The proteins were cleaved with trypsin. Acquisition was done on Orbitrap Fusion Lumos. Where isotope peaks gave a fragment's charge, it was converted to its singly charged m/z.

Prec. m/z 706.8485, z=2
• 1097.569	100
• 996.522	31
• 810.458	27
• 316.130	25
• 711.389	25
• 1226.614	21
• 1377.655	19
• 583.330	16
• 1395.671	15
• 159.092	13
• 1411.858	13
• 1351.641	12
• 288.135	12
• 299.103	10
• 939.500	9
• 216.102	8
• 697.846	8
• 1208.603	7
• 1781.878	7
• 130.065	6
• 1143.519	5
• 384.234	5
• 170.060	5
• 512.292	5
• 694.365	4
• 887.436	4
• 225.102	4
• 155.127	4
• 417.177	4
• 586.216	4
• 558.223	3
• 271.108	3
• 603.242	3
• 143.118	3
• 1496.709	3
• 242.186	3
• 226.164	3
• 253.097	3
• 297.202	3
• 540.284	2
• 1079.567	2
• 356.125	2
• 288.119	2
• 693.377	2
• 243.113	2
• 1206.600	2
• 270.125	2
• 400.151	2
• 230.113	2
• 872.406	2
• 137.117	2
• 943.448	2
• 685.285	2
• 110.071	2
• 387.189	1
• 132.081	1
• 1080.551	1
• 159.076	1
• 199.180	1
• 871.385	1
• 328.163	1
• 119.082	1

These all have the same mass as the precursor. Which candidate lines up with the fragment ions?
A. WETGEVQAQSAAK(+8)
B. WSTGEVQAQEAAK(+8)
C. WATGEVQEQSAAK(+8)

Answer: A
b and y ions matched in the spectrum: 15 for A, 4 for B and 6 for C.

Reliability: firm, 99%
Peak annotations: 137.117 is y_1-H2O; 155.127 is y_1; 159.076 is internal TG; 159.092 is immonium W; 226.164 is y_2; 230.113 is internal SAA; 288.119 is internal ETG; 288.135 is a_2; 297.202 is y_3; 316.130 is b_2; 328.163 is internal QAQ; 384.234 is y_4; 387.189 is internal TGEV; 417.177 is b_3; 512.292 is y_5; 540.284 is y_11-H2O^2+; 583.330 is y_6; 603.242 is b_5; 693.377 is y_7-H2O; 694.365 is y_7-NH3; 697.846 is prec-H2O^2+; 711.389 is y_7; 810.458 is y_8; 939.500 is y_9; 996.522 is y_10; 1079.567 is y_11-H2O; 1080.551 is y_11-NH3; 1097.569 is y_11; 1208.603 is y_12-H2O; 1226.614 is y_12